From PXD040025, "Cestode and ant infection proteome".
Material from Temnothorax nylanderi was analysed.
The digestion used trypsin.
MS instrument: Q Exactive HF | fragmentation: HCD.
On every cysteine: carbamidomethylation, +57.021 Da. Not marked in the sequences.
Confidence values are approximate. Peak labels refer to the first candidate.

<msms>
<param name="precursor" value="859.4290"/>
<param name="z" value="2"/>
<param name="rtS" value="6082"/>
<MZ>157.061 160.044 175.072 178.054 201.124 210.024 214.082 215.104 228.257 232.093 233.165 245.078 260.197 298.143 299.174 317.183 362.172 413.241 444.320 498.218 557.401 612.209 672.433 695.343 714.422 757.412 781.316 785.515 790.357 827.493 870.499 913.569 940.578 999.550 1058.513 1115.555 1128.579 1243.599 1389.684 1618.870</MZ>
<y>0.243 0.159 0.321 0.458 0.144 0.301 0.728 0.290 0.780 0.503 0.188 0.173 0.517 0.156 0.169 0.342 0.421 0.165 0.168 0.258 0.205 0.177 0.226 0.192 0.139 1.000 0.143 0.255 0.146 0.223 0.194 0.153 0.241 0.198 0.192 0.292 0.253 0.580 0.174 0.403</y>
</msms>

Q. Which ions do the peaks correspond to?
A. 260.197 = y2 +LK | 757.412 = y7 | 870.499 = y8 +L | 999.550 = y9 +E | 1128.579 = y10 +E | 1243.599 = y11 +D | 215.104 = b2 +VD | 362.172 = b3 +F | 1058.513 = b9 | 298.143 = int PEA | 498.218 = int PEAAE

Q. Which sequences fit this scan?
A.
* VDFLDEELPEAAELK | 99%

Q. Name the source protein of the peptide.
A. Uncharacterized protein LOC112458564 isoform X1 (LOC112458564, A0A6J1Q8K4, Temnothorax curvispinosus), residues 242 to 256 (not unique: other genes encoding it, 1).

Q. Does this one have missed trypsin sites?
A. There are none.

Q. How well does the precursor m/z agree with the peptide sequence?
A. The calculated value is m/z 859.4302, and the resulting error is -1.4 ppm.